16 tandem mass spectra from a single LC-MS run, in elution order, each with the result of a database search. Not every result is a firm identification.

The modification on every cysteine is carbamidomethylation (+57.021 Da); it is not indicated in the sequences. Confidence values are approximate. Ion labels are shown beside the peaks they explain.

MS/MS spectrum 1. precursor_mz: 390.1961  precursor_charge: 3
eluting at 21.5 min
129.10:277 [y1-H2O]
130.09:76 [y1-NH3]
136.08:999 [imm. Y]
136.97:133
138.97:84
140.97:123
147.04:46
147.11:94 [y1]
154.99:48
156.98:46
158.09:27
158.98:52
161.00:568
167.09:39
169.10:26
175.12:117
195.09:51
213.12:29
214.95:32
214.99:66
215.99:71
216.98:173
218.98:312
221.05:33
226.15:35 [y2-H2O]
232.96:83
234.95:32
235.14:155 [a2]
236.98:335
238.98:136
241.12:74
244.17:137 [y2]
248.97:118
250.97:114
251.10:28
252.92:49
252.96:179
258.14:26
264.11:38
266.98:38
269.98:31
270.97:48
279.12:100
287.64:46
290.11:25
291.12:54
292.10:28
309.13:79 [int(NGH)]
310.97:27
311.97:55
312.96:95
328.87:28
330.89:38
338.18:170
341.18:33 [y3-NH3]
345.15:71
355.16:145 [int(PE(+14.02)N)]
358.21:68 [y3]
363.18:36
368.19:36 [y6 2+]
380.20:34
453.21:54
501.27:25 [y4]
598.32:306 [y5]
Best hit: YVNGHPE(+14.02)NPK
Reliability: favoured, 75%
Alternatives: none in contention

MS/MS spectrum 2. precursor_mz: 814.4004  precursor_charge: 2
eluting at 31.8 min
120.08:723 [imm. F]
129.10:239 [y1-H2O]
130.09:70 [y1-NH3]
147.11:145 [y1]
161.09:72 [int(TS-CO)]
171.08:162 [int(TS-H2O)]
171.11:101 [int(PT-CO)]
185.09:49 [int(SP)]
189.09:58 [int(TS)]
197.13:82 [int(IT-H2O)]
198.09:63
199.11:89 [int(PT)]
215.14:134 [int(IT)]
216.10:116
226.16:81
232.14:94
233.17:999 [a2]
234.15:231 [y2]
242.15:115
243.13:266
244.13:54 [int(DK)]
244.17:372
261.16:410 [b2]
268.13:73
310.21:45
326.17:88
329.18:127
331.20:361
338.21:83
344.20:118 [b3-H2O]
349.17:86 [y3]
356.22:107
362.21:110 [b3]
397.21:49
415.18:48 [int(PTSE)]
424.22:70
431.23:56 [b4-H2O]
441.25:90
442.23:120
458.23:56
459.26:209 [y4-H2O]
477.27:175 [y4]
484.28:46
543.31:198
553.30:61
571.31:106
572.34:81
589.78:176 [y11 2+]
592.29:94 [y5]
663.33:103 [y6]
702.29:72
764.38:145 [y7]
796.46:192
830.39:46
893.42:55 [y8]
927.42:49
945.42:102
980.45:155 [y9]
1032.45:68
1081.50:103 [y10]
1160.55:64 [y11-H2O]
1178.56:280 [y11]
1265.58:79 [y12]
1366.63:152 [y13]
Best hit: FITSPTSETADKDSK as its M+1 isotope
Reliability: secure, 99%
Alternatives: none in contention
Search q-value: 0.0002

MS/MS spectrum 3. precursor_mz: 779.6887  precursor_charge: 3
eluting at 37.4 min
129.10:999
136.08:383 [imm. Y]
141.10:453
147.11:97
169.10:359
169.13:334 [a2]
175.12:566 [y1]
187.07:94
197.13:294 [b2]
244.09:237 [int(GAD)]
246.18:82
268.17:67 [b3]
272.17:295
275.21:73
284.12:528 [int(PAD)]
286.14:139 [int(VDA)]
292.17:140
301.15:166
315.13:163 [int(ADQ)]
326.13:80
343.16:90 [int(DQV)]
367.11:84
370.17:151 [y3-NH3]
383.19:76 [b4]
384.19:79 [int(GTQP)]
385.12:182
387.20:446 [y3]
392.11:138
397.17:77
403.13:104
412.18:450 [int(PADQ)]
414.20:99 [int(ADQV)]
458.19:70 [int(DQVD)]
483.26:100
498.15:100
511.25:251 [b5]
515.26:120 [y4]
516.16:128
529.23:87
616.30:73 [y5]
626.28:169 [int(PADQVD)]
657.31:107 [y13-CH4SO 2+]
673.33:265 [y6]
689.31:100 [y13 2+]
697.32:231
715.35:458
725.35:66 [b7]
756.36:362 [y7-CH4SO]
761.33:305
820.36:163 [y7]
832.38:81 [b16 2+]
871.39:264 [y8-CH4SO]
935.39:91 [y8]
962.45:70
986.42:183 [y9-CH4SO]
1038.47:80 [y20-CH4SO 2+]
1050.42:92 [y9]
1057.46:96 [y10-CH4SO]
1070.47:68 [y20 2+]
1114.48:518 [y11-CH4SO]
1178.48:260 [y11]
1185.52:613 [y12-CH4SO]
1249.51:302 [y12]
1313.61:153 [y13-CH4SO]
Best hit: VPADQVDAYKAGADDM(+15.99)GTQPDR as its M+1 isotope
Reliability: secure, 99%
Alternatives: none in contention
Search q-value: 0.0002

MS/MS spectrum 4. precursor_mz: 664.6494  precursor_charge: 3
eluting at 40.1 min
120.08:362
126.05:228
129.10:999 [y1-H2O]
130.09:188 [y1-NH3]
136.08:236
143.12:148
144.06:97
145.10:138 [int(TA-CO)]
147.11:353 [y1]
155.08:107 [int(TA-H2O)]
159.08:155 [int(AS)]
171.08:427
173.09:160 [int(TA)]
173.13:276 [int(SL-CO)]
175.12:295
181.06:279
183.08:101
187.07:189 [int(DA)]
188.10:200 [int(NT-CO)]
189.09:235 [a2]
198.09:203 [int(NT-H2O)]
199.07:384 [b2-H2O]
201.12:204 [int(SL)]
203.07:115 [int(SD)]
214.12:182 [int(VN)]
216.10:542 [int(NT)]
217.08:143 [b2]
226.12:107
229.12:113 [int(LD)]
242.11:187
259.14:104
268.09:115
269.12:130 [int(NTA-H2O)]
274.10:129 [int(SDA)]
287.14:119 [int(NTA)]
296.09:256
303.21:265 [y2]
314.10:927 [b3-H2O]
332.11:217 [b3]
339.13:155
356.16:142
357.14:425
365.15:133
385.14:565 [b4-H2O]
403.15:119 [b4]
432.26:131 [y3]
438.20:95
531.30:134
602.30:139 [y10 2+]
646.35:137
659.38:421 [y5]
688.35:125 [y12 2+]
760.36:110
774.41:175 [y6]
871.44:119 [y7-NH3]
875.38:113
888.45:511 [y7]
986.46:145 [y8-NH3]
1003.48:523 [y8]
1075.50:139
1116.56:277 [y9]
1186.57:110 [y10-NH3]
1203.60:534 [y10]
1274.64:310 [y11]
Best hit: ESDAVNTASLDNDNIERK as its M+1 isotope
Reliability: secure, 98%
Alternatives: none in contention
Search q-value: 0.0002

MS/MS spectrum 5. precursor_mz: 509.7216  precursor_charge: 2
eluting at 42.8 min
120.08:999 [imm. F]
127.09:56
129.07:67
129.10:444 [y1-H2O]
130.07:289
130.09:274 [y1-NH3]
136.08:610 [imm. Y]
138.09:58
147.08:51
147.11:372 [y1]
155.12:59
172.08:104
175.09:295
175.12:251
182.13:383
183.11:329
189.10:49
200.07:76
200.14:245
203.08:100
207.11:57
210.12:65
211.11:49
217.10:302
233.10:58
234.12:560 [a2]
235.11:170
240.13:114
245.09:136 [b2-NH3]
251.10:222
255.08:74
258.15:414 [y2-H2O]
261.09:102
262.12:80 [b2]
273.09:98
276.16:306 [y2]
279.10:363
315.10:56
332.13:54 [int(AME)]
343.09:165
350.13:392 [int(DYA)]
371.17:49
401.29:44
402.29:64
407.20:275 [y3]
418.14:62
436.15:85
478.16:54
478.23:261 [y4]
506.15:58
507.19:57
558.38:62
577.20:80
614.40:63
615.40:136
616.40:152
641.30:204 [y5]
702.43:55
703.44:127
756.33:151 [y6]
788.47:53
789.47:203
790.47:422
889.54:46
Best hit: NFDYAMEK as its M+1 isotope
Reliability: secure, 99%
Alternatives: none in contention
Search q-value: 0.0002

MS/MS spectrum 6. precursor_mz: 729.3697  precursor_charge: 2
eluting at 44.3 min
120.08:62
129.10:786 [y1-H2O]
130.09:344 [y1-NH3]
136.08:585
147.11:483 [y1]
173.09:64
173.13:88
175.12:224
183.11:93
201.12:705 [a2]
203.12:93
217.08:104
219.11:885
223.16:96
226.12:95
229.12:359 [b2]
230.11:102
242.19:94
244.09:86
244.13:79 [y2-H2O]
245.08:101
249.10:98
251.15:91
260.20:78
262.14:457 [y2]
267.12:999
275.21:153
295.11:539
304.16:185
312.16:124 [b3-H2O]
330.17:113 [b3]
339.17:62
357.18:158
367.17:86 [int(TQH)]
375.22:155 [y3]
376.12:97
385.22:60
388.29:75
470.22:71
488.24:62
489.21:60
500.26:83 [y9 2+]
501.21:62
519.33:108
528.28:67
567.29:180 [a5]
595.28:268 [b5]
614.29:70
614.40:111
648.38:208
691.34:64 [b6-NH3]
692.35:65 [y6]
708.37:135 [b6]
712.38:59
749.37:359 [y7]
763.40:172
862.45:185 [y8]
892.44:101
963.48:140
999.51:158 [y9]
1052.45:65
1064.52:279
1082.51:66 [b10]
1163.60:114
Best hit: DLTQHIGTSEIDK as its M+1 isotope
Reliability: secure, 99%
Alternatives: none in contention
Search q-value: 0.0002

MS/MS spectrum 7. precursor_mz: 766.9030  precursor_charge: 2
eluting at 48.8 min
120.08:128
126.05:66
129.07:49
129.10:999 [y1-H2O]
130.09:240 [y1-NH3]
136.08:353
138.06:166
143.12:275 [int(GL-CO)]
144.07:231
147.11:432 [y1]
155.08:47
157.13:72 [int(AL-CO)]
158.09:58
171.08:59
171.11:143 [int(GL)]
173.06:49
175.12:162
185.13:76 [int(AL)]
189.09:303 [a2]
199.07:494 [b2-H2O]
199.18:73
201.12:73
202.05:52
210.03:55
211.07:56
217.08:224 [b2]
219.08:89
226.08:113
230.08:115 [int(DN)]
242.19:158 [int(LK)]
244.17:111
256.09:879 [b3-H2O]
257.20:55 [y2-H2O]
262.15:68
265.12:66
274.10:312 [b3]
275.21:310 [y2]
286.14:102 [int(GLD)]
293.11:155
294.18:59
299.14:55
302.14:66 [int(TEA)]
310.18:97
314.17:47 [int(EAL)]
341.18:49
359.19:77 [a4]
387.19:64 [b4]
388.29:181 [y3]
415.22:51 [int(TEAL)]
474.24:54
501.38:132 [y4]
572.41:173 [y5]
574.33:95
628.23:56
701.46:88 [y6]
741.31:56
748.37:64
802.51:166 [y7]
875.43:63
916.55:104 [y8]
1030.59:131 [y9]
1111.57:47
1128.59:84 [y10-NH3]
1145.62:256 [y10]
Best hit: DTGLDNNTEALLKK as its M+1 isotope
Reliability: secure, 99%
Alternatives: none in contention
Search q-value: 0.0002

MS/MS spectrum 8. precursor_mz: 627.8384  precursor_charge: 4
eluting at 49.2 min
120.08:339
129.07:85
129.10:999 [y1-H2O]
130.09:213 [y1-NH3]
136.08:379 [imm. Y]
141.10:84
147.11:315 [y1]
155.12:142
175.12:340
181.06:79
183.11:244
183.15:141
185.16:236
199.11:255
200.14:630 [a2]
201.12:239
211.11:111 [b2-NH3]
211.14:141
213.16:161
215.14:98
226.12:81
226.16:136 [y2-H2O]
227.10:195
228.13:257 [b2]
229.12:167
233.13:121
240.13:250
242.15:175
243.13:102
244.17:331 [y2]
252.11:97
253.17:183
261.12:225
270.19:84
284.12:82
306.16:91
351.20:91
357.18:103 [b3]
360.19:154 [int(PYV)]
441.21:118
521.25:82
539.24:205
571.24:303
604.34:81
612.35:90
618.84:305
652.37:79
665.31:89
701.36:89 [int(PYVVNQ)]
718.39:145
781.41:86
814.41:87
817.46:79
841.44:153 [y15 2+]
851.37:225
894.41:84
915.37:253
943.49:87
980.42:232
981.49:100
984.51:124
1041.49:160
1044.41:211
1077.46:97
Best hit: NLEVLEKPYVVNQSVDHNGKPK as its M+1 isotope
Reliability: uncertain, 60%
Alternatives: none in contention

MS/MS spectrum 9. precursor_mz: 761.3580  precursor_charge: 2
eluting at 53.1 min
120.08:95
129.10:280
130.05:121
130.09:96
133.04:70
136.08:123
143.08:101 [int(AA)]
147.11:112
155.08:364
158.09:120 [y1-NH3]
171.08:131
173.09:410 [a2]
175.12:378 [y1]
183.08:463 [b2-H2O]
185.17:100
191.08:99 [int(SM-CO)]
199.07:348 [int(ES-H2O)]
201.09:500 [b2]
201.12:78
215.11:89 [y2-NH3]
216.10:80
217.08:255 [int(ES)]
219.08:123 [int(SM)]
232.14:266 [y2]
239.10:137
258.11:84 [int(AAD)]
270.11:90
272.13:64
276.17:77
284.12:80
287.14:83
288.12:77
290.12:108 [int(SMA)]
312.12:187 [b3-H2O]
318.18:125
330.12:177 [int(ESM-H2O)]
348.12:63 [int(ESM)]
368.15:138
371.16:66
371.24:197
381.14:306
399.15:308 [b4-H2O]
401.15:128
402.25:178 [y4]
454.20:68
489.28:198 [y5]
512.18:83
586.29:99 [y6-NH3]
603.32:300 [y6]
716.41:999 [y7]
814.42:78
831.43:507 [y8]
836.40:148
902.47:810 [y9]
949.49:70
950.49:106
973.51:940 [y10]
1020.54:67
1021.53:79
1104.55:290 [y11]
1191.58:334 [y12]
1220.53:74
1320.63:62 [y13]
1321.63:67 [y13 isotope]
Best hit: EAESMAADLNSGIGR as its M+1 isotope
Reliability: secure, 99%
Alternatives: none in contention
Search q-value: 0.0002

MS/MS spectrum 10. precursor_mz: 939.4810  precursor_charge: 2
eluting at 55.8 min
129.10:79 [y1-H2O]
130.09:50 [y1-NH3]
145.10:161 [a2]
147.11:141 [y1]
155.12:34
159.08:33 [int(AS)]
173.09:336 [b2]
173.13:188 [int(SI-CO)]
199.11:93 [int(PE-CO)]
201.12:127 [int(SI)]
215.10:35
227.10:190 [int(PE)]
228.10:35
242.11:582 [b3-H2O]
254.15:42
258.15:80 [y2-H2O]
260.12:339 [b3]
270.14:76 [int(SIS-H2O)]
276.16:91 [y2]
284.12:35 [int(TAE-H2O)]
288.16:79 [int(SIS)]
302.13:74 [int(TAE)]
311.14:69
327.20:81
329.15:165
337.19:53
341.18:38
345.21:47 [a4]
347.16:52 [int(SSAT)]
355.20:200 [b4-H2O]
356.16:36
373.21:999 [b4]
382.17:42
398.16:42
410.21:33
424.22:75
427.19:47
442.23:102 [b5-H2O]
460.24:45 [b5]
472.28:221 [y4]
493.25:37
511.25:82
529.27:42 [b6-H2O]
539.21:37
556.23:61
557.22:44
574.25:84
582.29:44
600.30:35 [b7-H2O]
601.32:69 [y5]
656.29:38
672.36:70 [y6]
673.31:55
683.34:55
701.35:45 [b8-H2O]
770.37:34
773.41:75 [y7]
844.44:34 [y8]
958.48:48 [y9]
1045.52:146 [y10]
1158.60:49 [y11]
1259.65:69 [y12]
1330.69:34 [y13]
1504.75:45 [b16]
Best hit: TASISSATISNATAEVPEK as its M+1 isotope
Reliability: secure, 99%
Alternatives: none in contention
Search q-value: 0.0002

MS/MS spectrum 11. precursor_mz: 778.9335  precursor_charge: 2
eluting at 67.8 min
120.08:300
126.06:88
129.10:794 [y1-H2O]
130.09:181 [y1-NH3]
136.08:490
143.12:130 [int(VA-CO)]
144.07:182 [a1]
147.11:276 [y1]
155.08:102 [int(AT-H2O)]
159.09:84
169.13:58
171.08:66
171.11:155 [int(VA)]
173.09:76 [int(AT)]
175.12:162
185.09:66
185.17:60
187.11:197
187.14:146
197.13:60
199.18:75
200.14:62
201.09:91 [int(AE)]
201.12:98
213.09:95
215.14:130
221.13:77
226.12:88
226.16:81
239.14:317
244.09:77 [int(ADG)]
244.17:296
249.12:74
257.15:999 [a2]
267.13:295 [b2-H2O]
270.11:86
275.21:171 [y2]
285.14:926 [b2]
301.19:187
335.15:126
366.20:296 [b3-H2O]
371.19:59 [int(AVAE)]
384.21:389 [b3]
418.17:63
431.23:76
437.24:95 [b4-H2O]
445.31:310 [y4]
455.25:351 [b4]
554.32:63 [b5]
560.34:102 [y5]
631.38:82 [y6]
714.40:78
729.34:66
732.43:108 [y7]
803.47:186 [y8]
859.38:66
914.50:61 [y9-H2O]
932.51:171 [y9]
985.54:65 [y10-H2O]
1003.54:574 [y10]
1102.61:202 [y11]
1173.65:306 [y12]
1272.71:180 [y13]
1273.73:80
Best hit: (+42.01)-EIVAVAEATADGIKK
Reliability: favoured, 80%
Alternatives: none in contention

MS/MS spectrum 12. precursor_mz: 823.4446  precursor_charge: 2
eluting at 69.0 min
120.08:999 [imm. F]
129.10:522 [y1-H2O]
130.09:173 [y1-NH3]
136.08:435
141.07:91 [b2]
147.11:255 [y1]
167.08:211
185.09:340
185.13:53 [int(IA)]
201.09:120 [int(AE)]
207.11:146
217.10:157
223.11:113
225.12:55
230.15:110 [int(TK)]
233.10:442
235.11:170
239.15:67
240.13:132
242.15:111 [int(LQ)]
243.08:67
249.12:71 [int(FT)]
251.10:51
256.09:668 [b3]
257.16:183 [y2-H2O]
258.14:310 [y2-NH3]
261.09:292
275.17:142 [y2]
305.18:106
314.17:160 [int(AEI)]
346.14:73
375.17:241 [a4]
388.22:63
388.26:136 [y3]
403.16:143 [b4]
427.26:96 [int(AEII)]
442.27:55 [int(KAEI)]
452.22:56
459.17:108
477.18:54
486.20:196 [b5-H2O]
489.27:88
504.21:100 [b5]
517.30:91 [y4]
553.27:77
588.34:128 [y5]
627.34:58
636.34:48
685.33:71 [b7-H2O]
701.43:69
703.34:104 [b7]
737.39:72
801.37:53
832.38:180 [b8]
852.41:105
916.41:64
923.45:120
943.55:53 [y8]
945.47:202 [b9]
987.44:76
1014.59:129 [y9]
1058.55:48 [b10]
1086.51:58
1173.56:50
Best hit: (+26.02)-GGDFTKAEIIAELQK
Reliability: probable, 85%
Alternatives: none in contention
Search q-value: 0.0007

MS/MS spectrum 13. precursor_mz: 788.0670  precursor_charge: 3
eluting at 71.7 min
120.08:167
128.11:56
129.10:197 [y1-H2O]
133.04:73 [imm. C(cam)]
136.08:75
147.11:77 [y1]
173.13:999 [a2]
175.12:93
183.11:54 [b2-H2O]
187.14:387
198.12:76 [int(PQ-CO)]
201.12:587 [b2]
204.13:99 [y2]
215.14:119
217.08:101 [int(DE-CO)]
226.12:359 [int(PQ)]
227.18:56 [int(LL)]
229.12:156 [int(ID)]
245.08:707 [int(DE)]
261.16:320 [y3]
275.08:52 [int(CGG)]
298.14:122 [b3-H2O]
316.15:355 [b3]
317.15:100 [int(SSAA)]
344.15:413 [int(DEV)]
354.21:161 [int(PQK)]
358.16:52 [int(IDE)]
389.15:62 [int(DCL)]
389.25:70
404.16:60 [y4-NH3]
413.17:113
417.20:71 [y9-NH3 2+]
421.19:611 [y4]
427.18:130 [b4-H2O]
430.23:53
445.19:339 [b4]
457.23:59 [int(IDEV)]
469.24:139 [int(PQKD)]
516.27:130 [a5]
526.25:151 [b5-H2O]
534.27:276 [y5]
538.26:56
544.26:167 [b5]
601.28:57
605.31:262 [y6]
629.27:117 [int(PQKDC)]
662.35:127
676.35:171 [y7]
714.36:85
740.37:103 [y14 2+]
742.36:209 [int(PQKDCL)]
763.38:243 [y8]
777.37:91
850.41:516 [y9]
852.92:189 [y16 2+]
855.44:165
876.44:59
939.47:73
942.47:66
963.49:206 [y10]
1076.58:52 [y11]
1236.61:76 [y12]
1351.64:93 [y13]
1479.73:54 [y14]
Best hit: SIDEVIPQKDCLLSSAALCGGK as its M+1 isotope
Reliability: secure, 99%
Alternatives: none in contention
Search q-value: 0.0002

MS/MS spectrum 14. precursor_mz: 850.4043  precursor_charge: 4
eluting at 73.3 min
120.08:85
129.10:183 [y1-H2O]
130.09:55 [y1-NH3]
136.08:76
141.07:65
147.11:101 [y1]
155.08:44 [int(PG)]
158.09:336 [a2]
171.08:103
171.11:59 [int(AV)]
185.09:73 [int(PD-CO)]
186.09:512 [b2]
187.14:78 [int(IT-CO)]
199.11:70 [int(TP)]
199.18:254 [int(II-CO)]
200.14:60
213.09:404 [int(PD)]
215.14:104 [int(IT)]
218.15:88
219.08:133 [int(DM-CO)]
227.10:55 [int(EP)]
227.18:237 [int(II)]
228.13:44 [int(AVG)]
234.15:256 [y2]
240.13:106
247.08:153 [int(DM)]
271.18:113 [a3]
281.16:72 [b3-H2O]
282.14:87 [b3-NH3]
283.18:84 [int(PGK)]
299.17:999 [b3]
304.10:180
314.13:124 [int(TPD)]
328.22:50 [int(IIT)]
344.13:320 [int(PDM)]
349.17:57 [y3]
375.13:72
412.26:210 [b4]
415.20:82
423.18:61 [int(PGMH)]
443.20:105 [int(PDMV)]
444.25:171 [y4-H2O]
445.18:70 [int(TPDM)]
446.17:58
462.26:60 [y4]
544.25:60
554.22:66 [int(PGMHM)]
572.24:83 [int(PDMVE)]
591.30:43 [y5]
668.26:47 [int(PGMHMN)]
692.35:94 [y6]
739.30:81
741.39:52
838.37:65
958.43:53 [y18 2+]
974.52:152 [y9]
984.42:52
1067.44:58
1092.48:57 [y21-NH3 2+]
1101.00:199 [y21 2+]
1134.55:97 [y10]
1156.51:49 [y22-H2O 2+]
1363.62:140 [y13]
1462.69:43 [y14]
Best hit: NAIIITPDMVEPGMHMNAVGGDCPGKTELDSK as its M+1 isotope
Reliability: probable, 90%
Alternatives: none in contention
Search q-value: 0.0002

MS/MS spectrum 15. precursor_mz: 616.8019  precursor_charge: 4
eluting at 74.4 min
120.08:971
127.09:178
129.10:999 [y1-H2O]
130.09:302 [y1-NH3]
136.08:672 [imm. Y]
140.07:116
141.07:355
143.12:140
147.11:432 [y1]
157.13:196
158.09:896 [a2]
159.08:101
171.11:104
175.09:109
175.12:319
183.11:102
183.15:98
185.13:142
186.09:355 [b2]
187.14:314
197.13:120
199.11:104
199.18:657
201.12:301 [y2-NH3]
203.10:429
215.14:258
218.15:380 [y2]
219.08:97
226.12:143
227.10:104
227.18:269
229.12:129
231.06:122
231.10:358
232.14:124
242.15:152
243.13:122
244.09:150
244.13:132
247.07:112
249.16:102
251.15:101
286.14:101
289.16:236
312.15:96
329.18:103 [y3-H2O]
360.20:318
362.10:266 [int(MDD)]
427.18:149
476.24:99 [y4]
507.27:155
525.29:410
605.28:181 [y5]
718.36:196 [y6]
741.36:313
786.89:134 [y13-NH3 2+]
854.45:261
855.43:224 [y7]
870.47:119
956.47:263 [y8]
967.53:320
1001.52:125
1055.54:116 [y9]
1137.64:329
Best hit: NAMDDLTLQYDKVTHLEEEAK as its M+1 isotope
Reliability: probable, 90%
Alternatives: none in contention
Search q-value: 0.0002

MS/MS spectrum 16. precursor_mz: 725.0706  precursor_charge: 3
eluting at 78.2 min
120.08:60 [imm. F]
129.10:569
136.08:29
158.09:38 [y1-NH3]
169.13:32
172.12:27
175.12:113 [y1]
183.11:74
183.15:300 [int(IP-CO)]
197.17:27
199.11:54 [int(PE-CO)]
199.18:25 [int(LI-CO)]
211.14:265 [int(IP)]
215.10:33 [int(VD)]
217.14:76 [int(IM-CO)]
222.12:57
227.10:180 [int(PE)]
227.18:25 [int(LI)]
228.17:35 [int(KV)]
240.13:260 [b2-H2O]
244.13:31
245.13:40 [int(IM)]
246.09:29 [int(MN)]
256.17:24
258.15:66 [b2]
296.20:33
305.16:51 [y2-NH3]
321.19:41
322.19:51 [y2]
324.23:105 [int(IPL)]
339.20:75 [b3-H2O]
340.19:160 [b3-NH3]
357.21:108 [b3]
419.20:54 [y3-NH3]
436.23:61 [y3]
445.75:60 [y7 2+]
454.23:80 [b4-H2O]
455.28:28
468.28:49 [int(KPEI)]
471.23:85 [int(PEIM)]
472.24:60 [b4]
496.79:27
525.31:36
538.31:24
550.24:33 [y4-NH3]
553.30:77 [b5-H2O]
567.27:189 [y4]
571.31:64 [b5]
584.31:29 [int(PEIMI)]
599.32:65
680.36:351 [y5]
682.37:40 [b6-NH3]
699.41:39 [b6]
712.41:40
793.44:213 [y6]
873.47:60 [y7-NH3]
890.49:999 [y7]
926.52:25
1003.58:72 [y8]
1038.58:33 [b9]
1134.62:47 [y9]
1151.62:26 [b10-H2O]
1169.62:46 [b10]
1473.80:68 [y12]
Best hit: EKVDVKPEIMIPLIMNFR as its M+1 isotope
Reliability: secure, 99%
Alternatives: none in contention
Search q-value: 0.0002

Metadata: The sample under study is from Treponema denticola ATCC 35405. Sample details: strain: ATCC 35405. Enzyme used for proteolysis: trypsin. Acquisition details: instrument Q Exactive, fragmentation HCD.